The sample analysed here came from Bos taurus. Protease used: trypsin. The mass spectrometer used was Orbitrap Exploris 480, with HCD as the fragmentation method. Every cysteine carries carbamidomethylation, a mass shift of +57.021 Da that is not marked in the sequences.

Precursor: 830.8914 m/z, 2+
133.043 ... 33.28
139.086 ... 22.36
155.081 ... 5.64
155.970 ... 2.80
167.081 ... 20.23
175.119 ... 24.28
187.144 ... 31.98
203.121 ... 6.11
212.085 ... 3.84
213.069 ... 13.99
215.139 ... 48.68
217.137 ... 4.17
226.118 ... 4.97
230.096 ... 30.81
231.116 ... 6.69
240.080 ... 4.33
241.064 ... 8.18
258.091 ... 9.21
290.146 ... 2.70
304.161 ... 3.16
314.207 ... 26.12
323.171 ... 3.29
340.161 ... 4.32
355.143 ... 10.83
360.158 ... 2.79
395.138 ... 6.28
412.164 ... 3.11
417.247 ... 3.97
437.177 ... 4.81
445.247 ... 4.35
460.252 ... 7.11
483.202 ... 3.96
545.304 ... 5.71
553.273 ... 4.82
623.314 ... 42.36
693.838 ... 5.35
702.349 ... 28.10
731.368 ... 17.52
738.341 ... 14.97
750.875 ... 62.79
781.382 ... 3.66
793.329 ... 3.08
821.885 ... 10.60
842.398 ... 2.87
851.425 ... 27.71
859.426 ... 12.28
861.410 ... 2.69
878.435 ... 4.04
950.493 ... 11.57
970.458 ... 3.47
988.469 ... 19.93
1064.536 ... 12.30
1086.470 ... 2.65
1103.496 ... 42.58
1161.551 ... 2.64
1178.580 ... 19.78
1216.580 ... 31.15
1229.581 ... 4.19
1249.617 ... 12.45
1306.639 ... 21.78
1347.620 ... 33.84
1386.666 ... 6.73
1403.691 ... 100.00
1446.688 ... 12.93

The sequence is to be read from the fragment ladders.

The 2+ precursor at m/z 830.8914 corresponds to a neutral mass of 1659.768 Da.

Reading from the C-terminal end, the y series starts at water plus a proton (19.018):
y1 175.119: +156.101 = R
y2 290.146: +115.027 = D
y4 460.252: +170.106 = possibly A + V, or G + L/I
y5 623.314: +163.062 = Y
y6 738.341: +115.027 = D
y7 851.425: +113.084 = L/I
y8 950.493: +99.068 = V
y9 1064.536: +114.043 = N
y10 1178.580: +114.044 = N
y11 1249.617: +71.037 = A
y12 1306.639: +57.022 = G
y13 1403.691: +97.052 = P
MH+ exceeds the last y ion by 257.08, corresponding to possibly C(+57.02) + P, or E + Q

b ions read from the N-terminal end; the starting point is a proton (1.007):
b2 258.091: +257.084 = possibly C(+57.02) + P, or E + Q
b3 355.143: +97.052 = P
b4 412.164: +57.021 = G
b5 483.202: +71.038 = A

Reading, N- to C-terminus: <257.084>PGANNVLDY<170.106>DR (unresolved stretches are given as masses). I and L are not distinguished.

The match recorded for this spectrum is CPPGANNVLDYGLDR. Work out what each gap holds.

257.084 = C(cam)P (calculated 257.083)
170.106 = GL (calculated 170.106)
The peptide's calculated mass is 1659.768 Da.

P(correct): 99%
Peak assignments:
1403.691  y13
750.875  y14++
623.314  y5
133.043  a1
230.096  a2
702.349  y13++
851.425  y7
175.119  y1
1306.639  y12
1178.580  y10
738.341  y6
1249.617  y11
1064.536  y9
950.493  y8
355.143  b3
821.885  p-H2O++
258.091  b2
460.252  y4
1386.666  y13-NH3
155.081  internal PG
693.838  y13-NH3++
226.118  internal PGA
553.273  internal PGANNV
240.080  b2-H2O
340.161  internal PGAN
483.202  b5
323.171  internal PPGA
412.164  b4
793.329  b8-NH3
290.146  y2
1161.551  y10-NH3
Probable co-eluting peptide: TLVMLDEQGEQLER, 2+, precursor 830.91. Ions: b2 215.139, y2 304.161, b3 314.207, y3 417.247, b4 445.247, y4 545.304, y6 731.368, y7 859.426, y8 988.469, y9 1103.496, y10 1216.580, y11 1347.620, y12 1446.688